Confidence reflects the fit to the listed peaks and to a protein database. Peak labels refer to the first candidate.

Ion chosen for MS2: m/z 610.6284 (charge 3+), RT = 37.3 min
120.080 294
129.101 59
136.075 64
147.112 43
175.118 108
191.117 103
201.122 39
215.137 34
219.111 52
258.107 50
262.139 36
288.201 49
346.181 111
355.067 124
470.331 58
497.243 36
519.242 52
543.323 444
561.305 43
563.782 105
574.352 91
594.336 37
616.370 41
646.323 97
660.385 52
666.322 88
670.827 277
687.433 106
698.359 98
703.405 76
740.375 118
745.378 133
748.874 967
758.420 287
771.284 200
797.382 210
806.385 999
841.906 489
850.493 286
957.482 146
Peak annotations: y1+ +R 175.118, y2+ +L 288.201, y5+ +NTI 616.370, y6+ +S 703.405, y11++ 670.827, y13++ +GV 748.874, y14++ +D 806.385, y15++ +A 841.906, b2+ +FA 219.111, y14-H2O++ 797.382, a2+ 191.117, TI internal 215.137, imm F 120.080
Possible sequences:
1) FADGVVDIC[+57.0215]QSNTILR with a sodium ion in place of a proton (+21.982 Da); the site is not settled, highly likely, 90%

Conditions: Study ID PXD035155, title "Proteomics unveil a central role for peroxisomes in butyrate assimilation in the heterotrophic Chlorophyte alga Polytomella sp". The sample is from Polytomella sp. SAG 198.80. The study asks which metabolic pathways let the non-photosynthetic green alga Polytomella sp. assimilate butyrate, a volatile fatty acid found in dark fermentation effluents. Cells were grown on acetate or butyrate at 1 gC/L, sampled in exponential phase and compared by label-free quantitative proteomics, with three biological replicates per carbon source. Sample conditions: strain: SAG 198.80; material: cells; medium: HAP medium with acetate (1 gC/L); time: exponential growth phase. Peptides were produced with trypsin as the protease. Spectrometer: Q Exactive HF.